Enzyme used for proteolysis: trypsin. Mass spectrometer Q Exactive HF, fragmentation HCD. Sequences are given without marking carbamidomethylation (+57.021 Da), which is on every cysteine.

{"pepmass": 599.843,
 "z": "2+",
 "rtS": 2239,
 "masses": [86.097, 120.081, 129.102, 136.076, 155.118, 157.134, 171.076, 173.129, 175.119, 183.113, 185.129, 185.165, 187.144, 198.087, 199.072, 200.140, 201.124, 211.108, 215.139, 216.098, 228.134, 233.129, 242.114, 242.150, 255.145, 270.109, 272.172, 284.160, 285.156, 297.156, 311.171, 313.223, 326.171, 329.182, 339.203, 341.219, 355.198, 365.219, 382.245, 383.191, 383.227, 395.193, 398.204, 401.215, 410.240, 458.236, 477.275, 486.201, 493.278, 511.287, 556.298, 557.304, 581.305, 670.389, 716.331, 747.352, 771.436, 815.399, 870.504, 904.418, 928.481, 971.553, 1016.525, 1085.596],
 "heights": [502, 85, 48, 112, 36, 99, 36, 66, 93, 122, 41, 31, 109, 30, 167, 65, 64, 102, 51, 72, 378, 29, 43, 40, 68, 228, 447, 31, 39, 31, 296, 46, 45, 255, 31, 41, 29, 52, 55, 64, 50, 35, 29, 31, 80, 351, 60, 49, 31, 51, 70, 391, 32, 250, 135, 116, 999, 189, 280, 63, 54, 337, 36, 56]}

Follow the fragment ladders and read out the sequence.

At charge 2+, a precursor m/z of 599.843 gives a neutral mass of 1197.671 Da.

The y ladder begins at 19.018 (water plus a proton) and is read from the C-terminus:
y1 175.119: +156.101 = R
y2 272.172: +97.053 = P
y3 401.215: +129.043 = E
y4 458.236: +57.021 = G
y5 557.304: +99.068 = V
y6 670.389: +113.085 = L/I
y7 771.436: +101.047 = T
y8 870.504: +99.068 = V
y9 971.553: +101.049 = T
y10 1085.596: +114.043 = N
How far from the last y ion to MH+? 113.08 = L/I

From the N-terminus, the b series, with one proton (1.007) as its origin:
b2 228.134: +227.127 = a gap, perhaps A + R, or L/I + N, or Q + V
b3 329.182: +101.048 = T

Match: LNTVTLVGEPR, calculated mass 1197.672 Da. The mass differences alone cannot distinguish L from I.

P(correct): 99%
Peaks accounted for:
m/z 86.097: Imm-L/I
m/z 173.129: int TV-CO
m/z 175.119: y1
m/z 183.113: int TV-H2O
m/z 187.144: int TL-CO
m/z 198.087: int NT-H2O
m/z 200.140: a2
m/z 201.124: int TV
m/z 211.108: b2-NH3
m/z 215.139: int TL
m/z 216.098: int NT
m/z 228.134: b2
m/z 255.145: y2-NH3
m/z 272.172: y2
m/z 311.171: b3-H2O
m/z 329.182: b3
m/z 383.191: int VGEP
m/z 401.215: y3
m/z 410.240: b4-H2O
m/z 458.236: y4
m/z 477.275: y9-H2O++
m/z 511.287: b5-H2O
m/z 557.304: y5
m/z 670.389: y6
m/z 771.436: y7
m/z 870.504: y8
m/z 971.553: y9
m/z 1085.596: y10